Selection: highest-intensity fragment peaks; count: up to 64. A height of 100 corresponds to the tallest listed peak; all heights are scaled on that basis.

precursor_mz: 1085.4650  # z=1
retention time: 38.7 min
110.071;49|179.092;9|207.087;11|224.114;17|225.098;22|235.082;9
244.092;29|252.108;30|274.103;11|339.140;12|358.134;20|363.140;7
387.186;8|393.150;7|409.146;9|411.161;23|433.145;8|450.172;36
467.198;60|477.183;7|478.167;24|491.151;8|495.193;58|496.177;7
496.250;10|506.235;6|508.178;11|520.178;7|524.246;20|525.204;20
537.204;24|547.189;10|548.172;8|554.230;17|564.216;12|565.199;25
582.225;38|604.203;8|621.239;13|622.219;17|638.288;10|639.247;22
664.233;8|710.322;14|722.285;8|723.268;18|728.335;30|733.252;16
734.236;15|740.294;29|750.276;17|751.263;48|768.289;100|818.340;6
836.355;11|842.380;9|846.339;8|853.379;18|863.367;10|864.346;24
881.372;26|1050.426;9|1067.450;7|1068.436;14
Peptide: NENHSGELW
Confidence: 99%
Calculated mass: 1084.4574 Da
Error: +0.3 ppm
Matched intensity: 72%
Bond coverage: 7 of 8
From protein: Scaffold protein ILK (ILK, Q13418)
Position in protein: 200-208
Taxon: Homo sapiens
Measured neutral mass: 1084.458 Da
Labelled peaks:
110.071 immonium H
207.087 internal HS-H2O
224.114 internal NH-CO
225.098 internal HS
244.092 b2
252.108 internal NH
274.103 internal SGE
339.140 internal NHS
358.134 b3
387.186 internal SGEL
411.161 internal HSGE
467.198 a4
477.183 b4-H2O
478.167 b4-NH3
495.193 b4
554.230 a5
564.216 b5-H2O
565.199 b5-NH3
582.225 b5
621.239 b6-H2O
622.219 b6-NH3
639.247 b6
710.322 y6-H2O
728.335 y6
740.294 a7
750.276 b7-H2O
751.263 b7-NH3
768.289 b7
842.380 y7
853.379 a8
863.367 b8-H2O
864.346 b8-NH3
881.372 b8
1067.450 parent-H2O
1068.436 parent-NH3

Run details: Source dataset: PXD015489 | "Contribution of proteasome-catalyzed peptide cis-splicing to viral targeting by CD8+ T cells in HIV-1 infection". The sample is from Homo sapiens. Recorded for this sample: strain: C8166; material: T cell line cells; treatment: uninfected; extract: HLA class I-bound peptides (W6/32 immunoprecipitation). Digestion enzyme: none used. MS/MS acquired on Orbitrap Fusion Lumos.